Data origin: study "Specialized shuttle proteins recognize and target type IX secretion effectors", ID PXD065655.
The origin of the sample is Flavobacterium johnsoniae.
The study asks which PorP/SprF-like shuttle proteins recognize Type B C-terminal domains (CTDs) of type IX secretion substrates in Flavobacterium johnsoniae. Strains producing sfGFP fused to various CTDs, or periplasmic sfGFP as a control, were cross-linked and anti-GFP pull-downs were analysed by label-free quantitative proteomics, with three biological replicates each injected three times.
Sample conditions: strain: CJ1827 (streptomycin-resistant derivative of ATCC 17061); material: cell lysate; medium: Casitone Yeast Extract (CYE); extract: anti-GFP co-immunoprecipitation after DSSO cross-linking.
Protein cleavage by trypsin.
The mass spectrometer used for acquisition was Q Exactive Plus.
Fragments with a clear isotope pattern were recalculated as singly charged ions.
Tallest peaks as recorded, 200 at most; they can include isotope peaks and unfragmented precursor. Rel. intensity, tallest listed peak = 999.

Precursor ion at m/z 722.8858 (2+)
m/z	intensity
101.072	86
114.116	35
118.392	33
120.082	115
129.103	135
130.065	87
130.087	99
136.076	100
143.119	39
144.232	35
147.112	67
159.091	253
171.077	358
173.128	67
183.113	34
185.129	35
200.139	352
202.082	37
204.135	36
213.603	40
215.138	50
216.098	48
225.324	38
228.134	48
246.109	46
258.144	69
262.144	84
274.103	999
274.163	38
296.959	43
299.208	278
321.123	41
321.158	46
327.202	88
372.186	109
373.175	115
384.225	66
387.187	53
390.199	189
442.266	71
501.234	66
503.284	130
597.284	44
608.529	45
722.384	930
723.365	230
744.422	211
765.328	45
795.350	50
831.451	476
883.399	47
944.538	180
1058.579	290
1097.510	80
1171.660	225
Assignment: TD[+57.0215]LNLSGALIQDK (70%) / [+57.0215]-TDLNLSGALIQDK (5%)
Too few site-determining ions to place the modification firmly.
Measured neutral mass: 1443.757 Da
What each peak is (best match):
101.072 imm(Q)
129.103 y1-H2O
130.087 y1-NH3
147.112 y1
185.129 int AL
200.139 int LN-CO
216.098 int SGA
228.134 int LN
246.109 a2
258.144 int LSG
262.144 y2
274.103 b2
372.186 y3-H2O
373.175 y3-NH3
387.187 b3
390.199 y3
501.234 b4
503.284 y4
597.284 b5-NH3
744.422 y7
831.451 y8
944.538 y9
1058.579 y10
1171.660 y11